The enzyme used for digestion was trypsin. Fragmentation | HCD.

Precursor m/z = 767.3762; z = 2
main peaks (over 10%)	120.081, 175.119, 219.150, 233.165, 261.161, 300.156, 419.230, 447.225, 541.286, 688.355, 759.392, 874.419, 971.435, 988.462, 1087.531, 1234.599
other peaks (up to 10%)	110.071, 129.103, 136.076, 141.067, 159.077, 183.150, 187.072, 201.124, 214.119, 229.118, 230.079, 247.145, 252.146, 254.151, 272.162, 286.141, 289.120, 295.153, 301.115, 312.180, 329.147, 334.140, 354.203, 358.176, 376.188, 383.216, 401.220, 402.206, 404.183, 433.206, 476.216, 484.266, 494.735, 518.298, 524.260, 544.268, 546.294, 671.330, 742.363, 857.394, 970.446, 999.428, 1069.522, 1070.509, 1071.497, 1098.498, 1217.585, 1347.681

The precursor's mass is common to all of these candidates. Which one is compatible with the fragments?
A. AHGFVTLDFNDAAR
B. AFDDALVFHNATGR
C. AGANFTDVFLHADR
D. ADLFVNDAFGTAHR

(D)
Per candidate, the matched b and y ions number 1 for A, 2 for B, 1 for C and 18 for D.

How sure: 0.99
Ion assignments: 175.119 y(1) | 312.180 y(2) | 383.216 y(3) | 484.266 y(4) | 541.286 y(5) | 688.355 y(6) | 759.392 y(7) | 874.419 y(8) | 988.462 y(9) | 494.735 y(9)++ | 1087.531 y(10) | 544.268 y(10)++ | 1234.599 y(11) | 1347.681 y(12) | 187.072 b(2) | 300.156 b(3) | 447.225 b(4) | 546.294 b(5) | 295.153 y(2)-NH3 | 524.260 y(5)-NH3 | 671.330 y(6)-NH3 | 742.363 y(7)-NH3 | 857.394 y(8)-NH3 | 970.446 y(9)-H2O | 971.435 y(9)-NH3 | 1069.522 y(10)-H2O | 1070.509 y(10)-NH3 | 159.077 a(2) | 272.162 a(3) | 419.230 a(4) | 518.298 a(5) | 201.124 int(DL-CO) | 214.119 int(VN) | 219.150 int(FV-CO) | 229.118 int(DL) | 230.079 int(ND) | 233.165 int(LF-CO) | 247.145 int(FV) | 261.161 int(LF) | 301.115 int(NDA) | 329.147 int(VND) | 334.140 int(DAF) | 376.188 int(DLF) | 476.216 int(FVND) | 110.071 imm(H) | 120.081 imm(F)